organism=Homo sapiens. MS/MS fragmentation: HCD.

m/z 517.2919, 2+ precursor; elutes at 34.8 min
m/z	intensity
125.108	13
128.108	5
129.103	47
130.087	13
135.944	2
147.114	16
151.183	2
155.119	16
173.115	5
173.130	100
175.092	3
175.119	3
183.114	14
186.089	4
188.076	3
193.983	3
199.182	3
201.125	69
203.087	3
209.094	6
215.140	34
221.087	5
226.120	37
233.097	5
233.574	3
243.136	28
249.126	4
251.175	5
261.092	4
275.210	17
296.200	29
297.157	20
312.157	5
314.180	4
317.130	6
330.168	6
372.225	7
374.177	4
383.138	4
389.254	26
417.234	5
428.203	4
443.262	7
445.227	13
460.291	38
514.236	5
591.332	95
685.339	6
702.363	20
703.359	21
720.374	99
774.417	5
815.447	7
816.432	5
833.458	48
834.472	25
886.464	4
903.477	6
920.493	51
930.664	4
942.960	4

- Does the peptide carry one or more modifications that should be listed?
  None to report.

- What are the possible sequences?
  LSLEMANKK, near certain

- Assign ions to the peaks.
  y1-H2O = 129.103, y1-NH3 = 130.087, y1 = 147.114, a2 = 173.130, int. MA-CO = 175.092, b2-H2O = 183.114, int. AN = 186.089, b2 = 201.125, int. MA = 203.087, int. LE-CO = 215.140, int. EM-CO = 233.097, int. LE = 243.136, int. EM = 261.092, y2 = 275.210, b3-H2O = 296.200, int. SLE-H2O = 312.157, int. MAN = 317.130, int. SLE = 330.168, y3-NH3 = 372.225, int. LEM = 374.177, y3 = 389.254, y7^2 = 417.234, y4-NH3 = 443.262, int. MANK = 445.227, y4 = 460.291, y5 = 591.332, y6-H2O = 702.363, y6 = 720.374, y7-H2O = 815.447, y7-NH3 = 816.432, y7 = 833.458, y8 = 920.493

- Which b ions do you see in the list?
  b2.